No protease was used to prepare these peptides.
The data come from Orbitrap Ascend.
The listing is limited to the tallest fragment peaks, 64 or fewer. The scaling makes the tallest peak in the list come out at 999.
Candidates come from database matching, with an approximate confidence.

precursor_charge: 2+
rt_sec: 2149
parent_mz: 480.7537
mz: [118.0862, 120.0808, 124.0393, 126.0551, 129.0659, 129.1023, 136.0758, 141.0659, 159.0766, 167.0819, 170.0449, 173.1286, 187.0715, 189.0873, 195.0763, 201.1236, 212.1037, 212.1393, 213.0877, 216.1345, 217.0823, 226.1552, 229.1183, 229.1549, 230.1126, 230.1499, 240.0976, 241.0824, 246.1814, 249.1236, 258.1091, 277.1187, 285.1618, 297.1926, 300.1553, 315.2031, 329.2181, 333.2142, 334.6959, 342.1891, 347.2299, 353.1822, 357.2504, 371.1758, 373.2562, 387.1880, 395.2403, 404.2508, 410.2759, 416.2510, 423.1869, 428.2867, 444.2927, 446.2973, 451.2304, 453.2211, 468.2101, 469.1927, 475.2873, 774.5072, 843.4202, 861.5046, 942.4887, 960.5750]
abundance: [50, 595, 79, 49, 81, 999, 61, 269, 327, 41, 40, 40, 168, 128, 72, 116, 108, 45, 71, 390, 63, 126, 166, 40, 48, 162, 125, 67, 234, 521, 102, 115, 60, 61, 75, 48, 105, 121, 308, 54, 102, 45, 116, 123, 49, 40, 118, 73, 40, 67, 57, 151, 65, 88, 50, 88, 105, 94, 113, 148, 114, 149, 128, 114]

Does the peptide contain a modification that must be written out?
No.

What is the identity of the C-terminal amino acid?
Valine, symbol V.

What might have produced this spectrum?
QELDAASKV (confident)

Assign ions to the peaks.
118.0862 y1, 246.1814 y2, 333.2142 y3, 404.2508 y4, 475.2873 y5, 258.1091 b2, 843.4202 b8, 229.1549 y2-NH3, 315.2031 y3-H2O, 240.0976 b2-H2O, 241.0824 b2-NH3, 353.1822 b3-H2O, 468.2101 b4-H2O, 469.1927 b4-NH3, 230.1126 a2
Another precursor seems to contribute: GELSKVTKV [z=2] - 187.0715 b2, 300.1553 b3, 347.2299 y3, 387.1880 b4, 446.2973 y4, 774.5072 y7